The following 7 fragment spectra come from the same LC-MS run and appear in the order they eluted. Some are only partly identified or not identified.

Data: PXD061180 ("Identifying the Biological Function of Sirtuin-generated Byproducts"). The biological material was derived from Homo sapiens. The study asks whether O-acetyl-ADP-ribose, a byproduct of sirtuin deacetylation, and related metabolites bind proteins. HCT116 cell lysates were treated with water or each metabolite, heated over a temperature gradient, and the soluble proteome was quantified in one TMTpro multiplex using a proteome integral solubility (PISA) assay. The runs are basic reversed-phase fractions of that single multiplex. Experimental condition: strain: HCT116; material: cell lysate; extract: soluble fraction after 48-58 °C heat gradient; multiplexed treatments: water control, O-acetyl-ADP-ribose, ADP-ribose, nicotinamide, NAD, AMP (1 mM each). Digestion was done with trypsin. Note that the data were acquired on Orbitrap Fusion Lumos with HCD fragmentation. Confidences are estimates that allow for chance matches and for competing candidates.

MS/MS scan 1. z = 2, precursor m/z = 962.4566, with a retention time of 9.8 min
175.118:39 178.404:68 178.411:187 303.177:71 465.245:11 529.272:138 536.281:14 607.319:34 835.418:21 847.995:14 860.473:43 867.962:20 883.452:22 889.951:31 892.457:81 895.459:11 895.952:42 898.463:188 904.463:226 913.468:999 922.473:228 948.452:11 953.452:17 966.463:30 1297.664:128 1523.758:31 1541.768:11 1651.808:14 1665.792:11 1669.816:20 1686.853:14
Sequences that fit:
- [+304.2071]-C[+57.0215]AAPRPPSSS[+79.9663]PEQR: 85%
- [+304.2071]-C[+57.0215]AAPRPPS[+79.9663]SSPEQR: 5%
Peaks accounted for, taking the likeliest candidate: 175.118 (y1); 303.177 (y2); 465.245 (b1); 529.272 (y4); 536.281 (b2); 607.319 (b3); 860.473 (b5); 913.468 (prec-H3PO4^2+); 953.452 (prec-H2O^2+); 966.463 (y9-H3PO4); 1297.664 (b10-H3PO4); 1523.758 (b12-H3PO4); 1651.808 (b13-H3PO4)

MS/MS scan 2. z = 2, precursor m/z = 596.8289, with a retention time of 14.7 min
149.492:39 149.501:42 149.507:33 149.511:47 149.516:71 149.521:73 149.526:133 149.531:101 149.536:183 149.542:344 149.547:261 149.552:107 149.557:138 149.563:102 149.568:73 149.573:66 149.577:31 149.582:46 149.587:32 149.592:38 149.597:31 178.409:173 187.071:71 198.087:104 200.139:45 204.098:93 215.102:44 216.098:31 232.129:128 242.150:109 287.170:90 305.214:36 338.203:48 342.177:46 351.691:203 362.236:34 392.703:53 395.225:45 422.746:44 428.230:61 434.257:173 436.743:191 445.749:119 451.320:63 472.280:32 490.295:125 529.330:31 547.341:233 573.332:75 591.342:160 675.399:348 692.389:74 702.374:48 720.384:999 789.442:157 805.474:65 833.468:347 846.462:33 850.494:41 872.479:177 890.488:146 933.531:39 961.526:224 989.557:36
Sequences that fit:
- [+304.2071]-GQTEIQVN: 99%
Peaks accounted for: 215.102 (y2-NH3); 232.129 (y2); 305.214 (cleaved tag); 342.177 (y3-H2O); 362.236 (b1); 472.280 (b2-H2O); 490.295 (b2); 573.332 (b3-H2O); 591.342 (b3); 692.389 (a4); 702.374 (b4-H2O); 720.384 (b4); 805.474 (a5); 833.468 (b5); 933.531 (a6); 961.526 (b6)

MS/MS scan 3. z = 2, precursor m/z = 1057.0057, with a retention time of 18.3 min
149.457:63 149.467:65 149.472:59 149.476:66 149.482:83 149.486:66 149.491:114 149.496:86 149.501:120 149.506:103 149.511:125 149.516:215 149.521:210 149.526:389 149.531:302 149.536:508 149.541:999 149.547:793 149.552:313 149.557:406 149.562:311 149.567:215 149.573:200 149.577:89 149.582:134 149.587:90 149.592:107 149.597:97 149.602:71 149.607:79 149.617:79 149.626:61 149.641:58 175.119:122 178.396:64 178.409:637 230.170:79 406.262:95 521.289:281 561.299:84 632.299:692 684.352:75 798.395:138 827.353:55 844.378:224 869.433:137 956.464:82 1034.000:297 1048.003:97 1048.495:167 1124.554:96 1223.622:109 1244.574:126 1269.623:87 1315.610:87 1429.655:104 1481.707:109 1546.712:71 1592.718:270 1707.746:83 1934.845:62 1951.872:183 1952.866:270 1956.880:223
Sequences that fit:
- [+304.2071]-TDYNASVS[+27.9949]VPDSSGPER: 70%
Peaks accounted for: 175.119 (y1); 406.262 (b1); 521.289 (b2); 632.299 (y6); 684.352 (b3); 798.395 (b4); 827.353 (y8-NH3); 844.378 (y8); 869.433 (b5); 956.464 (b6); 1048.003 (prec-H2O^2+); 1048.495 (prec-NH3^2+); 1244.574 (y12); 1269.623 (b9); 1315.610 (y13); 1429.655 (y14); 1481.707 (b11); 1592.718 (y15); 1707.746 (y16)

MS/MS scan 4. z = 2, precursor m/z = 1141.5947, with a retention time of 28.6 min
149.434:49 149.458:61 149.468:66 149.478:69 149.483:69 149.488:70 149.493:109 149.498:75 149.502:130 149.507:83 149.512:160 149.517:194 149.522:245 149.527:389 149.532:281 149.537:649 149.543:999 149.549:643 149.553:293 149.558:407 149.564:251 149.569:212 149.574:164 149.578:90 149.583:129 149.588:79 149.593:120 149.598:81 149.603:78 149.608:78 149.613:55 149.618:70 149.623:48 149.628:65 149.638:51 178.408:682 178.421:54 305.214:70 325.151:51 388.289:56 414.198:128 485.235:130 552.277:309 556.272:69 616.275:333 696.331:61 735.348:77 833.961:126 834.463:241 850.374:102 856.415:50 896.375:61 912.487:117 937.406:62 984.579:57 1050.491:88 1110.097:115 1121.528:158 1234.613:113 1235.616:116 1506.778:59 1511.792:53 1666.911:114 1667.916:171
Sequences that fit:
- [+304.2071]-GEEDDSLAIK[+304.2071]P[+15.9949]PQQM: 20%
- [+304.2071]-GEEDDSLAIK[+304.2071]PP[+15.9949]QQM: 20%
- [+304.2071]-GEEDDSLAIK[+304.2071]PPQQM[+15.9949]: 20%
Peaks accounted for, taking the likeliest candidate: 305.214 (cleaved tag); 616.275 (y5); 735.348 (b4); 833.961 (b10^2+); 834.463 (b10^2+ 13C); 850.374 (b5); 937.406 (b6); 1050.491 (b7); 1121.528 (b8); 1234.613 (b9); 1235.616 (b9 13C); 1666.911 (b10); 1667.916 (b10 13C)

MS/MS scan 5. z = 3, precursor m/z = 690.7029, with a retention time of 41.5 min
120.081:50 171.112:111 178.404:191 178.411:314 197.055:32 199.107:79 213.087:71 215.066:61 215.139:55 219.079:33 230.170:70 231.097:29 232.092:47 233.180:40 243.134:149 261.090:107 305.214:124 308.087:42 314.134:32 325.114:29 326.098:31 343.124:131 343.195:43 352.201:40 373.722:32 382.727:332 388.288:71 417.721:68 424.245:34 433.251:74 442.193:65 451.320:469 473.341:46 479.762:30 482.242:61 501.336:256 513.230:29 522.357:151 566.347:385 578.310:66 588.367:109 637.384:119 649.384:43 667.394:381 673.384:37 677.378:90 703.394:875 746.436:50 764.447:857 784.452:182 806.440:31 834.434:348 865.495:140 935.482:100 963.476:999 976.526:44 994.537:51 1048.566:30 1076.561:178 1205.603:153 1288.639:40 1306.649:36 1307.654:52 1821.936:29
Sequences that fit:
- [+304.2071]-PVSDMELETPTDK[+304.2071]: 99%
Peaks accounted for: 171.112 (int(TP-CO)); 199.107 (int(TP)); 213.087 (int(ET-H2O)); 215.139 (int(EL-CO)); 231.097 (int(ET)); 243.134 (int(EL)); 261.090 (int(ME)); 305.214 (cleaved tag); 314.134 (int(PTD)); 373.722 (y4-H2O^2+); 382.727 (y4^2+); 424.245 (y5-H2O^2+); 433.251 (y5^2+); 451.320 (y1); 473.341 (a2); 501.336 (b2); 566.347 (y2); 588.367 (b3); 649.384 (y3-H2O); 667.394 (y3); 703.394 (b4); 746.436 (y4-H2O); 764.447 (y4); 806.440 (a5); 834.434 (b5); 865.495 (y5); 935.482 (a6); 963.476 (b6); 976.526 (y6-H2O); 994.537 (y6); 1048.566 (a7); 1076.561 (b7); 1205.603 (b8); 1288.639 (b9-H2O); 1306.649 (b9); 1307.654 (b9 13C)

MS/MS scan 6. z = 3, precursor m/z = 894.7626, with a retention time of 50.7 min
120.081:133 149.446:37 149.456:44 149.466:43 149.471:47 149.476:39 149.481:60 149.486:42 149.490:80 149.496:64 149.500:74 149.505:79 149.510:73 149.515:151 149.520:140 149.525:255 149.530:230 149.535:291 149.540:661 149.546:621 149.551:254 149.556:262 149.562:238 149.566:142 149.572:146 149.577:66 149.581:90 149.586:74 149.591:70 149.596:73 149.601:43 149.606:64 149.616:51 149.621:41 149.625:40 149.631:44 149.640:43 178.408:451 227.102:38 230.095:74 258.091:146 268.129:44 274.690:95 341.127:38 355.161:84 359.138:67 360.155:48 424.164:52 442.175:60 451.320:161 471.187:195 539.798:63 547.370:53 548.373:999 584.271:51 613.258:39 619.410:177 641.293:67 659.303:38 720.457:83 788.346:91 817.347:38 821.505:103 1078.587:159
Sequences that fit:
- EPFDLGEPEQSNGGFPC[+57.0215]TTAPK[+304.2071]: 90%
Peaks accounted for: 120.081 (imm(F)); 227.102 (b2); 274.690 (y2^2+); 341.127 (int(PC[+57.0215]T-H2O)); 355.161 (int(PEQ)); 359.138 (int(PC[+57.0215]T)); 360.155 (int(PFD)); 451.320 (y1); 471.187 (b4-H2O); 539.798 (y7^2+); 548.373 (y2); 584.271 (b5-H2O); 613.258 (int(PEQSNG)); 619.410 (y3); 641.293 (b6-H2O); 659.303 (b6); 720.457 (y4); 788.346 (b7); 821.505 (y5); 1078.587 (y7)

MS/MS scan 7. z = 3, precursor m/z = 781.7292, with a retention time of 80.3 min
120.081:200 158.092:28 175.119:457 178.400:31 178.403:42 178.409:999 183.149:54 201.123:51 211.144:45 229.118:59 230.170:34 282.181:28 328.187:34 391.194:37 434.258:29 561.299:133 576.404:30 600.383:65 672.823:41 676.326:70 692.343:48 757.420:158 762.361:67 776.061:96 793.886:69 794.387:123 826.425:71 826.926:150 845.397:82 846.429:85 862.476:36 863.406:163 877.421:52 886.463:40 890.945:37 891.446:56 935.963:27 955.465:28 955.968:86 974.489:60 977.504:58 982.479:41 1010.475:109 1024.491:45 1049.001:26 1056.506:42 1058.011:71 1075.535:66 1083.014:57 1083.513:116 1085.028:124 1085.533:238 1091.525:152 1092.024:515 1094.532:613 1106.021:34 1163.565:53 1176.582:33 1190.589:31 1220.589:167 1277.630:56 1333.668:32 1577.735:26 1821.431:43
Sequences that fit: unidentified